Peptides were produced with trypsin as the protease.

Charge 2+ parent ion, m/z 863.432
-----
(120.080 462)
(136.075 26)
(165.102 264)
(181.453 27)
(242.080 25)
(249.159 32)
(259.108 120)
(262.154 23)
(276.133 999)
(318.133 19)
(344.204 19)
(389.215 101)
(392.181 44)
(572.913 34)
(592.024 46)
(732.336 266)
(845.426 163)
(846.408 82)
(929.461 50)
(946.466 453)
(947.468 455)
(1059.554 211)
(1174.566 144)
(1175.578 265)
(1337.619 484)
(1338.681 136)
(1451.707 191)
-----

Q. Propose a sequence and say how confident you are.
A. FQIYDITLNNNGASR (confidence 99%)

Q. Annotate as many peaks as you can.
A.
276.133	b2
1337.619	y12
120.080	immonium F
947.468	y9 isotope
946.466	y9
732.336	y7
1059.554	y10
845.426	y8
1174.566	y11
259.108	b2-NH3
389.215	b3
929.461	y9-NH3
392.181	internal IYD
136.075	immonium Y
262.154	y2

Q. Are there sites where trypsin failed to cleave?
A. No missed cleavages.

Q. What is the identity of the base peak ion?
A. That peak, m/z 276.133, is b2: the first 2 residues (FQ), charge 1+.

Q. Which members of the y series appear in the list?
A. y2, y7, y8, y9, y10, y11 and y12.

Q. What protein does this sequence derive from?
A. Carbohydrate binding domain cbm49 protein (ACA1_377670, L8GSU2), residues 194 to 208.